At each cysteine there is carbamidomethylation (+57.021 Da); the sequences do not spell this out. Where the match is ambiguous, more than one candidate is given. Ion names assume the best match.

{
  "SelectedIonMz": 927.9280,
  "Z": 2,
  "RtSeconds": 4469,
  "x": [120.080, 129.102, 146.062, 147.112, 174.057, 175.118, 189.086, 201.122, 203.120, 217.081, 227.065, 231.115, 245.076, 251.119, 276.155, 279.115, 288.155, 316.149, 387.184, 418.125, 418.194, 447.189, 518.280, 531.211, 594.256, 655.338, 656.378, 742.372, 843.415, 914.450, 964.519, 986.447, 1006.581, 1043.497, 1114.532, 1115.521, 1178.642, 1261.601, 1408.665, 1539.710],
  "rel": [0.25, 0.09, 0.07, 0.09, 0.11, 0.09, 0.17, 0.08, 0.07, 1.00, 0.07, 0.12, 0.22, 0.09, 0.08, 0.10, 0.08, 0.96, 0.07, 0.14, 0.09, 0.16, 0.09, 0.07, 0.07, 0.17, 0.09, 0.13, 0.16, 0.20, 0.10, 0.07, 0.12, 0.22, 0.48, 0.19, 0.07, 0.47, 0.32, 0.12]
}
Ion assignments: 120.080 immonium F, 129.102 y1-H2O, 147.112 y1, 189.086 a2, 203.120 internal-VM-CO, 217.081 b2, 231.115 internal-VM, 251.119 internal-MF-CO, 276.155 y2, 279.115 internal-MF, 288.155 a3, 316.149 b3, 387.184 y3-H2O, 447.189 b4, 518.280 y4, 594.256 b5, 655.338 y5, 742.372 y6, 843.415 y7, 914.450 y8, 1043.497 y9, 1114.532 y10, 1261.601 y11, 1408.665 y12, 1539.710 y13
Best hit: SEVMFFAEATSHLEEK
Assignment confidence: near certain
Molecular formula: C82H123N19O28S
Error: -4.9 ppm
Intensity explained: 78%
From protein: WD repeat-containing protein 3 (Wdr3, Q8BHB4)
Organism: Mus musculus
Observed mass: 1853.841 Da
Order not fixed by the main ion series: S1-E2, L13-E14

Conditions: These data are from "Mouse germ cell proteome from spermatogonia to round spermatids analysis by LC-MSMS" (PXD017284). Organism: Mus musculus. Recorded for this sample: material: male germ cells; fraction: fraction 1. Proteins were subjected to digestion with trypsin. Instrument: Q Exactive HF; fragmentation: HCD.